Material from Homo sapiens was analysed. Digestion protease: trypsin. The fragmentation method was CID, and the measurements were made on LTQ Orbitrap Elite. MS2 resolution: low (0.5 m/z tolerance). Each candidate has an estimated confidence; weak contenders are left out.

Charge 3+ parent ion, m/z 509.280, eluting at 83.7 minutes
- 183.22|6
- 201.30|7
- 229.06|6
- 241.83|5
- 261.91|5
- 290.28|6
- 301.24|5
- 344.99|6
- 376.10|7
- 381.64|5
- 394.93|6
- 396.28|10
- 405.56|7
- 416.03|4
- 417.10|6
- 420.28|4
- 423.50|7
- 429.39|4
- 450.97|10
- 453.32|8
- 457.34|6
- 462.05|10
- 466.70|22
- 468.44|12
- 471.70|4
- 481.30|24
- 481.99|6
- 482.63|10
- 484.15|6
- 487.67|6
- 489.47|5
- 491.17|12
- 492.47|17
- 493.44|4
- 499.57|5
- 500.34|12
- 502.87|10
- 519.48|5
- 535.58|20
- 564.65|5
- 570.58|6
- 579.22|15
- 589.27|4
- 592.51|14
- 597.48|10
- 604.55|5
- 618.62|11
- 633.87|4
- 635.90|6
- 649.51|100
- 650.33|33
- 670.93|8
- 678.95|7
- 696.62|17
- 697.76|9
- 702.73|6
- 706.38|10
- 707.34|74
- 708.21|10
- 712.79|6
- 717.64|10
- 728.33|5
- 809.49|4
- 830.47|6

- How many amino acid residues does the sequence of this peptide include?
  Number of residues: 13.

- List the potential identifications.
  LDDLFILVEPSHK (confidence 0.99)

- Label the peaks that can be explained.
  - y4, 468.44
- y5, 597.48
- y6, 696.62
- y7, 809.49
- y7^2+, 405.56
- y8^2+, 462.05
- y9^2+, 535.58
- y11^2+, 649.51
- y12^2+, 707.34
- b4, 457.34
- b5, 604.55
- b6, 717.64
- a2, 201.30
- y6 iso1, 697.76

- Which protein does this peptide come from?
  Plexin-A2 (PLXNA2, O75051), residues 142 to 154.